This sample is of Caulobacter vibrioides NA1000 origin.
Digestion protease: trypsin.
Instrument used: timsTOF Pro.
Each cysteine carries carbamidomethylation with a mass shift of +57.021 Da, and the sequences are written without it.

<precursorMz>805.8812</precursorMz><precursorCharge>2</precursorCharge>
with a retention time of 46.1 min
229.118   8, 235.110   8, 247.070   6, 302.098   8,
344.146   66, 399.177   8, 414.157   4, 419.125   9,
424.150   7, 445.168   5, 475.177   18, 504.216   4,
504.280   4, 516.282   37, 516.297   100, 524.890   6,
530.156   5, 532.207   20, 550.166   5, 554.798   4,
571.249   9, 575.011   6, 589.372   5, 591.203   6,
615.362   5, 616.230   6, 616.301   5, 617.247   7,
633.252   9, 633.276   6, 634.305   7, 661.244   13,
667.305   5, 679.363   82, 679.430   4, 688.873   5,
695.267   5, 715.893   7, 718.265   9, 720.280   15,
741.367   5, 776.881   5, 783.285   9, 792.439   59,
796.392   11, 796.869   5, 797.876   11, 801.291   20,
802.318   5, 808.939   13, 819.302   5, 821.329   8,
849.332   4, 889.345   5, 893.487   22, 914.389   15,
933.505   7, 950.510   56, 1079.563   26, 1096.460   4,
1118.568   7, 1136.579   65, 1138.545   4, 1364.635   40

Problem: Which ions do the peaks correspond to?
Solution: y4 516.297, y5 +Y 679.363, y6 +I 792.439, y7 +T 893.487, y8 +G 950.510, y9 +E 1079.563, y10 +G 1136.579, y11^2+ +M 634.305, b2 +DI 229.118, b3 +D 344.146, b4 +M 475.177, b5 +G 532.207, b6 +E 661.244, b7 +G 718.265, y10-18 1118.568, y12-18 1364.635, b9-18 914.389, a6 633.252, parent-18^2+ 796.869

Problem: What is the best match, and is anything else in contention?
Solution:
- DIDMGEGTIYPLMR: secure, 99%

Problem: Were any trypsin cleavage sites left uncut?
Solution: None present.